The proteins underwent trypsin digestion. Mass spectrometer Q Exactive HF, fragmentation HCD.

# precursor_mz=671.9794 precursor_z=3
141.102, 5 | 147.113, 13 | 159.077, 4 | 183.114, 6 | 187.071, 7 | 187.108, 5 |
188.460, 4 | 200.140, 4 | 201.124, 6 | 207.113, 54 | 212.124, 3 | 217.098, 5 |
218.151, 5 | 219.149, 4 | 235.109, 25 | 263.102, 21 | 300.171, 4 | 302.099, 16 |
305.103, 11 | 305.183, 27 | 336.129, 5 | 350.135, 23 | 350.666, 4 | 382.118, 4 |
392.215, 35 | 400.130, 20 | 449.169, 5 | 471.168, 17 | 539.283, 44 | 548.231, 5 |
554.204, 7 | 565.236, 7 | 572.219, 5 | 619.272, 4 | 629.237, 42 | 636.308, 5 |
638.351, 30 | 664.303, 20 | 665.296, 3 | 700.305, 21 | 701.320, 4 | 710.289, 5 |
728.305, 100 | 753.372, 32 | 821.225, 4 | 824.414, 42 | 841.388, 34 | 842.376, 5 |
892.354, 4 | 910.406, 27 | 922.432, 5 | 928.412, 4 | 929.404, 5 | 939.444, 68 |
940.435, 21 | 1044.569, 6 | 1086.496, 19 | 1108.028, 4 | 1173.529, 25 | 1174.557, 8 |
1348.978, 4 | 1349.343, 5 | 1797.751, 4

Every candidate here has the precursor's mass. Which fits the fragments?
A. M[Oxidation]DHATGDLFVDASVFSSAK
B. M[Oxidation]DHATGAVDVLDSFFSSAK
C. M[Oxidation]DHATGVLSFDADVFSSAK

Candidate C. For the b and y ions, the match counts are 10 for A, 9 for B and 17 for C.

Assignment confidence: 99%
Fragment ions:
147.113,y1
159.077,internal TG
187.071,internal DA
200.140,y2-H2O
201.124,y2-NH3
207.113,internal SF-CO
217.098,internal SF-H2O
218.151,y2
235.109,internal SF
263.102,internal FD
302.099,internal DAD
305.183,y3
336.129,b3-CH4SO
350.135,internal SFD
382.118,b3-H2O
392.215,y4
400.130,b3
449.169,internal FDAD
471.168,b4
539.283,y5
554.204,b5-H2O
565.236,b6-CH4SO
572.219,b5
629.237,b6
638.351,y6
664.303,b7-CH4SO
700.305,a7
710.289,b7-H2O
728.305,b7
753.372,y7
824.414,y8
841.388,b8
910.406,b9-H2O
928.412,b9
939.444,y9
1173.529,y11